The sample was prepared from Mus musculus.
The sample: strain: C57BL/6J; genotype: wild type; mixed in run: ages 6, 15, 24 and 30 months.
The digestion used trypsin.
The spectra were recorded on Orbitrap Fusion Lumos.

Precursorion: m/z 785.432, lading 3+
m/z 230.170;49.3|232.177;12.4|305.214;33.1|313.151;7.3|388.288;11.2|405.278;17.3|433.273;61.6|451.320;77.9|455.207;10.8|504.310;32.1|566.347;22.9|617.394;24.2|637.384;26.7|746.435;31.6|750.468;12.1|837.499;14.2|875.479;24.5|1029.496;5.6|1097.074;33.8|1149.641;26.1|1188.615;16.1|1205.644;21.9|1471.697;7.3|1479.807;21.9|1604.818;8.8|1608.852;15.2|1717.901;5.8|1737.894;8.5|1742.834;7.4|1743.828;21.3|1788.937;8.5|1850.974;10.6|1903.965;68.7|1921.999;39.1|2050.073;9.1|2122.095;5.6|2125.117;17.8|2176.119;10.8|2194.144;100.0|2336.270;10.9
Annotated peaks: 305.21 [cleaved tag], 313.15 [internal PSQ], 405.28 [a1+], 433.27 [b1+], 451.32 [y1+], 504.31 [b2+], 566.35 [y2+], 617.39 [b3+], 637.38 [y3+], 746.44 [b4+], 750.47 [y4+], 837.50 [y5+], 875.48 [b5+], 1149.64 [y8+], 1188.62 [b8-NH3+], 1205.64 [b8+], 1479.81 [y11+], 1604.82 [b12+], 1608.85 [y12+], 1717.90 [b13+], 1737.89 [y13+], 1788.94 [b14+], 1850.97 [y14+], 1903.97 [b15+], 1922.00 [y15+]
Sequences that fit:
1. [+304.2071]-QALEESSRPSQSLADK[+304.2071] 0.99
Modifications: a TMTpro tag on the N-terminus and a TMTpro tag on K16; Elemental formula: C87[13C]14H170N24[15N]4O35; Matched intensity: 67%; Backbone bonds with an ion: 11 of 15; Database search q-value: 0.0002; Organism: Mus musculus; Observed mass: 2353.274 Da